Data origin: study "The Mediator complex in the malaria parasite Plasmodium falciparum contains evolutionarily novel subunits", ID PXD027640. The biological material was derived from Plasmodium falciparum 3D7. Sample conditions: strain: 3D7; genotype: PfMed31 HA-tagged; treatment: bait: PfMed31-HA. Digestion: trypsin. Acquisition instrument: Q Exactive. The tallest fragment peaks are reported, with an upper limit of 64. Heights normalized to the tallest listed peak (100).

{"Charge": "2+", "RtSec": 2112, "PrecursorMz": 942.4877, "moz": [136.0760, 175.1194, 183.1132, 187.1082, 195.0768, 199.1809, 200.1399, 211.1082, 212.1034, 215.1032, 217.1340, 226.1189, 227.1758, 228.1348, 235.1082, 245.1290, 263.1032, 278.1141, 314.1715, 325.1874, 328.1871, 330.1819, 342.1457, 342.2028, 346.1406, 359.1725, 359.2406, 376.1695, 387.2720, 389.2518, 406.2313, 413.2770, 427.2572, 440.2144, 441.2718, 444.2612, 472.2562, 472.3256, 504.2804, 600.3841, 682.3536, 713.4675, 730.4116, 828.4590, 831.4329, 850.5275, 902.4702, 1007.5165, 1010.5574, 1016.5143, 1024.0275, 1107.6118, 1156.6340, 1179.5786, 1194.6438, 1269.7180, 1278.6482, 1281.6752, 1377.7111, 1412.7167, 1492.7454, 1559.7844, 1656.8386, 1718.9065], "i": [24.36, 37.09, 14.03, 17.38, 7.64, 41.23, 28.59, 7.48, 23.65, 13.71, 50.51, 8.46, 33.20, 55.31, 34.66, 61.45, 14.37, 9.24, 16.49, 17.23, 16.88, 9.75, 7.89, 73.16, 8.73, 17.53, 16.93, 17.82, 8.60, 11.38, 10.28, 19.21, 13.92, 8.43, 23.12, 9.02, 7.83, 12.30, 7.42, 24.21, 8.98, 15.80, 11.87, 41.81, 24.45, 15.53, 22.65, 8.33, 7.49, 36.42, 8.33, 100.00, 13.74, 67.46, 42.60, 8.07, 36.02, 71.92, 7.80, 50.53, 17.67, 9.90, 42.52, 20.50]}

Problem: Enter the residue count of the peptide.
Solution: The peptide has 16 residues.

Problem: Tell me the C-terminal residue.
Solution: That is arginine (R).

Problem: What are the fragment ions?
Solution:
175.1194 → y1
200.1399 → a2
211.1082 → b2-NH3
228.1348 → b2
325.1874 → b3
359.1725 → NPF internal
359.2406 → y3
376.1695 → PFM internal
444.2612 → a4
472.2562 → b4
472.3256 → y4
600.3841 → y5
713.4675 → y6
850.5275 → y7
1010.5574 → y8
1107.6118 → y9
1194.6438 → y10
1281.6752 → y11
1412.7167 → y12
1559.7844 → y13
1656.8386 → y14

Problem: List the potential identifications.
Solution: INPFMSSPC(cam)HIQIIAR (confident)

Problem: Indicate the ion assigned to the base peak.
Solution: m/z 1107.6118: y9, the last 9 residues (PCHIQIIAR), charge 1+.

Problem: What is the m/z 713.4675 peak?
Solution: Peak m/z 713.4675 -> y6: the last 6 residues (IQIIAR), charge 1+.

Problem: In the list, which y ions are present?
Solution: y1, y3, y4, y5, y6, y7, y8, y9, y10, y11, y12, y13 and y14.

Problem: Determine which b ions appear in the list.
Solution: b2, b3 and b4.